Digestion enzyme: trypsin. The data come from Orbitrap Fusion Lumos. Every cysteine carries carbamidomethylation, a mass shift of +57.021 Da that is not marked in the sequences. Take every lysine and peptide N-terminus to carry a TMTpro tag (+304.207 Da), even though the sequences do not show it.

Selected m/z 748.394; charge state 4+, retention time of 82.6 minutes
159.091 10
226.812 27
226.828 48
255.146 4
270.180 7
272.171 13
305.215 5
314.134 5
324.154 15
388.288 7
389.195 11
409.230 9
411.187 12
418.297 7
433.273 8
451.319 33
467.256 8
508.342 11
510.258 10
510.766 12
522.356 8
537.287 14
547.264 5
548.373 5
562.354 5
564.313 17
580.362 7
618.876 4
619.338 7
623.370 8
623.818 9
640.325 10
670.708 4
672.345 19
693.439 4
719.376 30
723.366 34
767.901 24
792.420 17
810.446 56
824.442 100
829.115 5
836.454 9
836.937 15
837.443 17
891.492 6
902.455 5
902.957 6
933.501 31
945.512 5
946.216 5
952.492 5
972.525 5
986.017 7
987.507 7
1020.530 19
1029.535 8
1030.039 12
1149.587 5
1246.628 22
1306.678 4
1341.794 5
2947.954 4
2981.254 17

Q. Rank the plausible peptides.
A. GAMLDVFNREPLPPESPLWQHPR
Confidence: firm, 99%

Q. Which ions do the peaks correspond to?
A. 272.171 y2; 409.230 y3; 537.287 y4; 723.366 y5; 836.454 y6; 933.501 y7; 467.256 y7^2; 1020.530 y8; 510.766 y8^2; 1149.587 y9; 1246.628 y10; 623.818 y10^2; 672.345 y11^2; 640.325 y21^4; 433.273 b2; 564.313 b3; 792.420 b5; 891.492 b6; 719.376 b10^2; 767.901 b11^2; 824.442 b12^2; 986.017 b15^2; 1029.535 b16^2; 255.146 y2-17; 314.134 internal PES; 324.154 internal PPE; 411.187 internal PPES; 547.264 internal FNRE; 159.091 Imm-W; 305.215 tag ion; 1030.039 b16^2 M+1